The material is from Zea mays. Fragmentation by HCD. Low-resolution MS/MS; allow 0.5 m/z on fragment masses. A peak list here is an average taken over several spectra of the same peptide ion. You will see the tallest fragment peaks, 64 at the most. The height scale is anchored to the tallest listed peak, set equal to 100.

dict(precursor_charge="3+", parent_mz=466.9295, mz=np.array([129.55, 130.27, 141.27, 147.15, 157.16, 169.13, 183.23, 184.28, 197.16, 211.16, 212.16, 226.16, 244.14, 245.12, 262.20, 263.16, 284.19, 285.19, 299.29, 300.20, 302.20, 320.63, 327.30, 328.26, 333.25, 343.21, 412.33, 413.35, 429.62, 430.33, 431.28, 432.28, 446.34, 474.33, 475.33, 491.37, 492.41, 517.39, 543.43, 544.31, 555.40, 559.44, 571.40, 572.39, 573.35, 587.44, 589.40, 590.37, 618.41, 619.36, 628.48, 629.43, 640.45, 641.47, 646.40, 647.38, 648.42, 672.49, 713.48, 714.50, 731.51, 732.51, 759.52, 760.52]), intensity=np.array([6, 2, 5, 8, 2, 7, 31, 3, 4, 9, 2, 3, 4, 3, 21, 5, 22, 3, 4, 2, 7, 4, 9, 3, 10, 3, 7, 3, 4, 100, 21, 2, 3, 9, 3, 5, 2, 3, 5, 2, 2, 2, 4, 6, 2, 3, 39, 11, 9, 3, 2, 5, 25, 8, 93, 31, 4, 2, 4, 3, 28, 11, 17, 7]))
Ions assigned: y1 (147.15); b2-NH3 (197.16); y2 (262.20); a3 (299.29); b3 (327.30); y3 (333.25); y4-H2O (412.33); y4 (430.33); y4 13C (431.28); b4 (474.33); b4 13C (475.33); y5 (543.43); y5 13C (544.31); b5-H2O (571.40); b5-NH3 (572.39); b5-NH3 13C (573.35); b5 (589.40); b5 13C (590.37); y6 (640.45); y6 13C (641.47); b6 (646.40); b6 13C (647.38); a7 (731.51); b7 (759.52); b7 13C (760.52)
Matches: {"RGIFDGLPIPADK": "99%"}
Modified residues: none | Formula: C64H103N17O18 | Calculated mass: 1397.7667 Da | Matched intensity: 70% | Backbone bonds with an ion: 10 of 12 | Residues the ladder does not order: R1-I3